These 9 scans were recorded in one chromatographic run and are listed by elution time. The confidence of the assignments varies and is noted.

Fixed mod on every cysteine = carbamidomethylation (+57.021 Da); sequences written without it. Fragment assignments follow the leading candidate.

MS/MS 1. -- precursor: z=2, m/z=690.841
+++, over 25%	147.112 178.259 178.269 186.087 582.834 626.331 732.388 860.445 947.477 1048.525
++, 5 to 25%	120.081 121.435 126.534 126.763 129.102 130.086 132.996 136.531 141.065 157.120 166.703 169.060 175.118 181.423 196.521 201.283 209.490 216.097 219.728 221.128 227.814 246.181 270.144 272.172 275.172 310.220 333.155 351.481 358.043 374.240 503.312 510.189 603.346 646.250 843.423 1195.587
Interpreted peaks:
immonium F	120.081
y(1)-H2O	129.102
y(1)-NH3	130.086
y(1)	147.112
b(2)-NH3	169.060
b(2)	186.087
internal-SQ	216.097
y(2)	246.181
b(3)	333.155
y(4)	374.240
y(6)	603.346
y(7)	732.388
y(8)-NH3	843.423
y(8)	860.445
y(9)	947.477
y(10)	1048.525
y(11)	1195.587
Proposed peptides:
- ANFTSQETQGAVK | 0.99
Calculated mass: 1379.6681 Da; Matched intensity: 52%

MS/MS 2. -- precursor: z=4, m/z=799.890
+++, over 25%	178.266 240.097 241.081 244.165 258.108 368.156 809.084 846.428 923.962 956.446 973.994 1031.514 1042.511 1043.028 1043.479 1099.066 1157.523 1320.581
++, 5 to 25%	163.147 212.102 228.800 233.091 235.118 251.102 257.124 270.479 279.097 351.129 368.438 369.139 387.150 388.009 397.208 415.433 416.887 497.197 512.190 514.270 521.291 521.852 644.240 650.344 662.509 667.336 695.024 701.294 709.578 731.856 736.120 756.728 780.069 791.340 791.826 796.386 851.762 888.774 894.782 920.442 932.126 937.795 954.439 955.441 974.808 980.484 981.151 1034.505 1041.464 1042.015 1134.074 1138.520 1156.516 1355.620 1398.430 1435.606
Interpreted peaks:
b(2)-H2O	240.097
b(2)-NH3	241.081
b(2)	258.108
b(3)-H2O	368.156
b(3)-NH3	369.139
internal-QEE	387.150
b(4)-H2O	497.197
y(5)	521.291
y(6)	650.344
y(18)+++	695.024
y(21)+++	780.069
y(22)+++	809.084
y(23)+++	851.762
y(24)+++	894.782
y(16)++	923.962
y(25)+++	937.795
b(17)++	955.441
y(26)+++	980.484
y(9)	1031.514
y(18)++	1042.015
y(18)++ 13C	1042.511
y(20)++	1134.074
Proposed peptides:
- EQQEEQSAAIHVSETLEQKPHFESSTVK | 0.90
Calculated mass: 3195.5320 Da; Matched intensity: 38%

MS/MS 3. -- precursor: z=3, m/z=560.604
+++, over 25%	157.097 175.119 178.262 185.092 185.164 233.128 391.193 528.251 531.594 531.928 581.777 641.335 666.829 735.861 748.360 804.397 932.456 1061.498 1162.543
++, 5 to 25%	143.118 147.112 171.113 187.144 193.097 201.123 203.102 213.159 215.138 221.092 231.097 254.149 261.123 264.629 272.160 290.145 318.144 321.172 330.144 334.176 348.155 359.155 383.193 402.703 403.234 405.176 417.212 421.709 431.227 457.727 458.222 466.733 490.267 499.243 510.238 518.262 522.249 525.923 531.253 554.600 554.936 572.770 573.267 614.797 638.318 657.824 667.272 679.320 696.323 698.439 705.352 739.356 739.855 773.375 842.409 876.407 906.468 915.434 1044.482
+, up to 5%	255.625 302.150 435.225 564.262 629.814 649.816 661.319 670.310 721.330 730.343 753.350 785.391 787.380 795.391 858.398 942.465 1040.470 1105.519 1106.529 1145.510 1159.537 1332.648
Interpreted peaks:
internal-GL-CO	143.118
a(2)	157.097
internal-GL	171.113
y(1)	175.119
b(2)	185.092
internal-LT-CO	187.144
internal-YG-CO	193.097
internal-TE-CO	203.102
internal-LT	215.138
internal-YG	221.092
internal-TE	231.097
internal-PY-CO	233.128
internal-GLT-H2O	254.149
y(4)-H2O++	255.625
internal-PY	261.123
y(4)++	264.629
internal-GLT	272.160
y(2)	290.145
internal-PYG	318.144
y(5)++	321.172
b(3)-H2O	330.144
internal-YGL	334.176
b(3)	348.155
internal-TEQ	359.155
y(3)	391.193
y(6)++	402.703
b(4)	405.176
internal-PYGL	431.227
internal-YGLT	435.225
y(7)-H2O++	457.727
y(7)-NH3++	458.222
y(7)++	466.733
a(5)	490.267
y(12)+++	499.243
y(4)-H2O	510.238
b(5)	518.262
y(8)-H2O++	522.249
y(4)	528.251
y(8)++	531.253
y(13)+++	531.594
y(13)+++ 13C	531.928
precursor-H2O+++	554.600
precursor-H2O+++ 13C	554.936
y(9)-H2O++	572.770
y(9)-NH3++	573.267
y(9)++	581.777
y(10)++	638.318
y(5)	641.335
y(11)-H2O++	657.824
internal-PYGLTE	661.319
y(11)++	666.829
b(7)-H2O	730.343
y(12)-H2O++	739.356
y(12)-NH3++	739.855
b(13)++	753.350
y(6)	804.397
b(8)-H2O	858.398
b(8)	876.407
y(7)-NH3	915.434
y(7)	932.456
y(8)-NH3	1044.482
y(8)	1061.498
y(9)-NH3	1145.510
y(9)	1162.543
y(11)	1332.648
Proposed peptides:
- SPYGLTEQYLHTDR | 0.99
Calculated mass: 1678.7951 Da; Matched intensity: 77%

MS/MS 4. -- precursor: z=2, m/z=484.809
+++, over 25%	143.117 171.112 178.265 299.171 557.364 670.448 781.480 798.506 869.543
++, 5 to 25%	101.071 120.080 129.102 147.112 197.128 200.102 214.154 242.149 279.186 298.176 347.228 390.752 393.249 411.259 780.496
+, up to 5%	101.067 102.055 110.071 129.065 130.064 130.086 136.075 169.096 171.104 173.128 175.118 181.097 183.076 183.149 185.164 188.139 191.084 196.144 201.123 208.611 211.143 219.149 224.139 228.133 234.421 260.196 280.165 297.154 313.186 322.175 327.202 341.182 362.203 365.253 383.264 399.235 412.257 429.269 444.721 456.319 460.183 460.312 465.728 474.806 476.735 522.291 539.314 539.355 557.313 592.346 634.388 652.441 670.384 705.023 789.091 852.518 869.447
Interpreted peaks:
immonium Q	101.071
y(1)-H2O	129.102
y(1)-NH3	130.086
a(2)	143.117
y(1)	147.112
b(2)	171.112
internal-LS-CO	173.128
internal-LP-CO	183.149
internal-AQ	200.102
internal-LS	201.123
internal-LP	211.143
internal-QL-CO	214.154
internal-QL	242.149
y(2)	260.196
y(5)++	279.186
internal-PLS-H2O	280.165
internal-PLS	298.176
b(3)	299.171
internal-AQL	313.186
y(3)	347.228
y(7)-H2O++	390.752
internal-LPLS	411.259
b(4)	412.257
y(4)	460.312
y(5)-H2O	539.355
y(5)	557.364
y(6)-H2O	652.441
y(6)	670.448
y(7)-H2O	780.496
y(7)-NH3	781.480
y(7)	798.506
y(8)-NH3	852.518
y(8)	869.543
Proposed peptides:
- VAQLPLSLK | 0.99
Calculated mass: 967.6066 Da; Matched intensity: 79%

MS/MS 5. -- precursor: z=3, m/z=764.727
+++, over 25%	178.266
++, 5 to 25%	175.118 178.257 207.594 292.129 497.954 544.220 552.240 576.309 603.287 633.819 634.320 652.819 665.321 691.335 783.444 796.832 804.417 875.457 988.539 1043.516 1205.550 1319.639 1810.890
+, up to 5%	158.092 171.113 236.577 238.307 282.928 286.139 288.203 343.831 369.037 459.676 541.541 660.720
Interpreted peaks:
y(1)-NH3	158.092
y(1)	175.118
internal-DAV	286.139
b(2)	292.129
y(5)	576.309
b(10)++	603.287
b(11)++	652.819
y(6)	691.335
y(7)	804.417
y(8)	875.457
y(9)	988.539
Proposed peptides:
- YQLEKEDAVEVLAIDNTSVR | 0.90
Calculated mass: 2291.1645 Da; Matched intensity: 32%

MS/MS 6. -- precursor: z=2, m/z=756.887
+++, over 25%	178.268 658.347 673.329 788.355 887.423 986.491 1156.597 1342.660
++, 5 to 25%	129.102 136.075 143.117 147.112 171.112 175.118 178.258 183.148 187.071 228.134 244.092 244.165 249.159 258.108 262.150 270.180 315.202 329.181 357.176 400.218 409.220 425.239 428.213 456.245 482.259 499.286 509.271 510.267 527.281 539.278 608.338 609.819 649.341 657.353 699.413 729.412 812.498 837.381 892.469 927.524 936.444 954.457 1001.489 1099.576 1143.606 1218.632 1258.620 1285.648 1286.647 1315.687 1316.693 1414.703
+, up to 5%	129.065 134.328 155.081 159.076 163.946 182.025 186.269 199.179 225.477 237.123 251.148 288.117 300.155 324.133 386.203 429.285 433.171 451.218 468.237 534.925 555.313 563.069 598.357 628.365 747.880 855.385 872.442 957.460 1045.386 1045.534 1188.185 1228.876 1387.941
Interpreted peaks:
internal-AG	129.065
immonium Y	136.075
a(2)	143.117
internal-GE-CO	159.076
b(2)	171.112
y(1)	175.118
internal-GE	187.071
b(3)	228.134
internal-GEG	244.092
internal-AGE	258.108
y(2)	262.150
internal-GLV	270.180
internal-EGL	300.155
a(4)	329.181
b(4)	357.176
y(3)	409.220
a(6)	499.286
b(6)-H2O	509.271
y(4)	510.267
b(6)	527.281
b(7)-H2O	608.338
y(5)	673.329
precursor-H2O++	747.880
y(6)	788.355
y(7)	887.423
y(8)	986.491
y(9)	1099.576
y(10)	1156.597
y(11)	1285.648
y(11) 13C	1286.647
y(12)	1342.660
Proposed peptides:
- VAGEGLVVDYTFSR | 0.99
Calculated mass: 1511.7620 Da; Matched intensity: 55%
Further peaks fit a co-eluting peptide: LYTEGYQVPPGATYTAIEAPK/3 at m/z 757.05, with y(1) 147.112, y(2) 244.165, y(3) 315.202, y(6) 628.365, y(7) 729.412, b(7) 855.385, y(8) 892.469, b(8) 954.457, y(12) 1218.632, y(13) 1315.687

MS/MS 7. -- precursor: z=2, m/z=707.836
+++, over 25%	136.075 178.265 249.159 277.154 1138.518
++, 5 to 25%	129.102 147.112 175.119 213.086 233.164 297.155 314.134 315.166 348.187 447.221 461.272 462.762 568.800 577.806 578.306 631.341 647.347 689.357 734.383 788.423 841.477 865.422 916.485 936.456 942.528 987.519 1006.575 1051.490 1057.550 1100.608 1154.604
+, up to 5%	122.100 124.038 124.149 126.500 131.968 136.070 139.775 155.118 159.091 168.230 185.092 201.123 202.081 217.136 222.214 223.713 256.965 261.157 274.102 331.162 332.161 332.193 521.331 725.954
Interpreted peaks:
y(1)-H2O	129.102
immonium Y	136.075
y(1)	147.112
immonium W	159.091
internal-IS	201.123
internal-NS	202.081
a(2)	249.159
internal-SDA	274.102
b(2)	277.154
internal-LNS-H2O	297.155
internal-LNS	315.166
y(3)-NH3	331.162
y(3)	348.187
y(4)	461.272
y(5)	647.347
y(6)	734.383
y(7)	865.422
y(8)	936.456
y(9)	1051.490
y(10)	1138.518
Proposed peptides:
- YISDAMSWLNSK | 0.99
Calculated mass: 1413.6599 Da; Matched intensity: 55%

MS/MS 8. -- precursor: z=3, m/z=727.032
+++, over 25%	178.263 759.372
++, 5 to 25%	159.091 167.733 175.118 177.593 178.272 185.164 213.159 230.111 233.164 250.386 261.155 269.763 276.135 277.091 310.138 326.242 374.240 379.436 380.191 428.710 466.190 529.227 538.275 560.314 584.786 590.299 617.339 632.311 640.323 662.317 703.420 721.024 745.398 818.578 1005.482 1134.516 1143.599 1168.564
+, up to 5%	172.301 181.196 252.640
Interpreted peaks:
immonium W	159.091
a(2)	185.164
b(2)	213.159
y(2)	261.155
b(3)	326.242
y(3)	374.240
y(4)	560.314
y(5)	617.339
precursor-H2O+++	721.024
y(6)	745.398
y(8)	1005.482
y(9)	1134.516
Proposed peptides:
- VLLFQTQSQEEMQGWINK | 0.99
Calculated mass: 2178.0779 Da; Matched intensity: 27%

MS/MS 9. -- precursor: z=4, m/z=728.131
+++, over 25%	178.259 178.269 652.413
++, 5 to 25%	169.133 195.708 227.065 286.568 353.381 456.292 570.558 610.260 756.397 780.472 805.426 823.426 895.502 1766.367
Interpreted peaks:
y(4)	456.292
y(6)	652.413
y(8)	780.472
b(15)++	805.426
b(7)	823.426
y(9)	895.502
Proposed peptides:
- HKSEVEIPATVTAFVFEEDGAPVPALR | 0.60

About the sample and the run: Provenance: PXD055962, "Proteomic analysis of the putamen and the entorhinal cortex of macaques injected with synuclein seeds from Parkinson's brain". Putamen and entorhinal cortex patches lysed in RIPA; 5 µg protein short SDS-PAGE, in-gel trypsin digestion, peptide extraction; label-free LC-MS/MS on Orbitrap Fusion Lumos. Recorded for this sample: organism: Papio (baboon). Proteins were cut into peptides with trypsin. Acquired on Orbitrap Fusion Lumos with HCD.